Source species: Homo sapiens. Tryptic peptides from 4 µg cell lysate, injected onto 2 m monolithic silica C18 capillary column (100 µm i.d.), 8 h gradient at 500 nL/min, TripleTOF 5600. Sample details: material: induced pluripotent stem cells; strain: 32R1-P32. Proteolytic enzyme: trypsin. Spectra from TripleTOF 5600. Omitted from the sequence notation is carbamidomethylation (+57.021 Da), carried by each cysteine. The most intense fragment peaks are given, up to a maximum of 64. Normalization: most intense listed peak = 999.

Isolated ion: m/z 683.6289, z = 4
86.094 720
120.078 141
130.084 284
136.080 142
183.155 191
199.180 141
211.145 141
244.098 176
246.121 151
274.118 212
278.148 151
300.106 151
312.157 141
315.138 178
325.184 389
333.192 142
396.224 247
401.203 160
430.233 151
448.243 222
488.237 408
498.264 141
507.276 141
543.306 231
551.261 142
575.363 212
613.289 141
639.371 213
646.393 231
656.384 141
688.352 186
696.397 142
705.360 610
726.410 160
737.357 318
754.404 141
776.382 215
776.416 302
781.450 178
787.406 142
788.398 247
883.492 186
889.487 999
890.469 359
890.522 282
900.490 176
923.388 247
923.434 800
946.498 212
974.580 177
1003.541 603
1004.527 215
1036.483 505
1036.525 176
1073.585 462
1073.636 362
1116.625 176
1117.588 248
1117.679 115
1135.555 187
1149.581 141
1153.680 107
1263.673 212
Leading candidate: KLAYVAAGDLAPINAFIGGLAAQEVMK
Est. probability: 90%
Mods: none; Calculated monoisotopic mass: 2730.4779 Da; Mass error: +3.2 ppm; Intensity explained: 35%; Backbone bonds with an ion: 11 of 26; Protein: Ubiquitin-like modifier-activating enzyme 1 (UBA1, P22314); Protein positions: 385-411; Protein's organism: Homo sapiens; Measured neutral mass: 2730.486 Da
Annotation:
y2: 278.148
y6: 705.360
y7: 776.382
y9: 946.498
y10: 1003.541
y11: 1116.625
y12: 1263.673
b5: 575.363
b6: 646.393
b9: 889.487
b11: 1073.585
y1-NH3: 130.084
b15-NH3++: 726.410
internal APIN: 396.224
immonium L/I: 86.094